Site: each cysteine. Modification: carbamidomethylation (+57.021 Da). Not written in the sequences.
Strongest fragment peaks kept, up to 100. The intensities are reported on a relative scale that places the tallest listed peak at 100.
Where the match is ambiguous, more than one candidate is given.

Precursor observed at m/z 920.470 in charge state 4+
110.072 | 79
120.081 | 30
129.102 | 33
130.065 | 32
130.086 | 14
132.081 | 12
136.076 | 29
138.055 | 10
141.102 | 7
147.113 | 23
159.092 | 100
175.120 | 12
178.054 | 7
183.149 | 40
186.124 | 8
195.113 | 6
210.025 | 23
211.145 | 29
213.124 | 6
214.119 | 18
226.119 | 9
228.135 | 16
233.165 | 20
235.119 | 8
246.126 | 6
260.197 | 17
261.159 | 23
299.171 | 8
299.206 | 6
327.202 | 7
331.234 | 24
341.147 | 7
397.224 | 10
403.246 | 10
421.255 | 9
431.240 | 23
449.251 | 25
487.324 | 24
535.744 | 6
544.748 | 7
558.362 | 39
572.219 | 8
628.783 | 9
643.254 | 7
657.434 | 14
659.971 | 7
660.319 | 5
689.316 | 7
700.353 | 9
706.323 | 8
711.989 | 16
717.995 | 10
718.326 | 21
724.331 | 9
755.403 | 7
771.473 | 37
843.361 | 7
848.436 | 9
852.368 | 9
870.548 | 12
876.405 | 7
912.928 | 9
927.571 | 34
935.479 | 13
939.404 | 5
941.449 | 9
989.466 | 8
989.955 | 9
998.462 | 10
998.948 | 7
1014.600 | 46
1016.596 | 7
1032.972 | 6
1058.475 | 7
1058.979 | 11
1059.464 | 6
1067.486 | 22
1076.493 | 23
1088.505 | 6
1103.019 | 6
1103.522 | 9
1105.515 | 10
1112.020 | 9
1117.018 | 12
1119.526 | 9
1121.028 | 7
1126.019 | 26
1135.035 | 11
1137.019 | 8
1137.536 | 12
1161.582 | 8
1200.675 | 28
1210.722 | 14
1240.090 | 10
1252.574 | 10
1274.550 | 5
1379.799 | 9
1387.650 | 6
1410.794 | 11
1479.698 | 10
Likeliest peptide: [Acetyl]-LGVHPTSCHGWIIGEHGDSSVPLWSGVNVAGVALK
Chance of being right: 0.99
Mods: acetylation on the N-terminus
Formula: C165H252N46O48S
Calculated mass: 3677.8413 Da
Explained intensity: 59%
Bonds covered: 18 of 34
Protein match: L-lactate dehydrogenase C chain (LDHC, P07864)
Location: 178-212
Taxon: Homo sapiens
Neutral mass: 3677.851 Da
Residues whose order the peaks leave open: L1-G2, V3-H4, P5-G10, I13-D18, S19-V21, P22-L23, G31-V32
Fragment matches: 159.09 imm(W), 110.07 imm(H), 1014.60 y11, 183.15 internal PL-CO, 558.36 y6, 771.47 y8, 927.57 y10, 129.10 y1-H2O, 211.15 internal PL, 1200.68 y12, 1126.02 b21-H2O^2, 449.25 b4, 487.32 y5, 331.23 y3, 1076.49 b20-H2O^2, 431.24 b4-H2O, 147.11 y1, 214.12 internal VN, 260.20 y2, 228.14 internal VAG, 657.43 y7, 130.09 y1-NH3, 870.55 y9, 1135.04 b21^2, 1410.79 y14, 1240.09 b23^2, 397.22 internal PLW, 998.46 b18^2, 628.78 b11-H2O^2, 421.26 a4, 186.12 internal VN-CO, 299.17 internal AGVA, 235.12 internal HP, 989.47 b18-H2O^2, 327.20 internal VAGV, 876.41 b8-H2O, 544.75 b10^2, 1088.51 b10, 195.11 b2-H2O, 1032.97 b19-H2O^2, 213.12 b2, 535.74 b10-H2O^2, 1387.65 b12, 1274.55 b11

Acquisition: The biological source of the sample is Homo sapiens. The sample: material: ejaculated spermatozoa. Protease used: trypsin. The fragmentation method was HCD.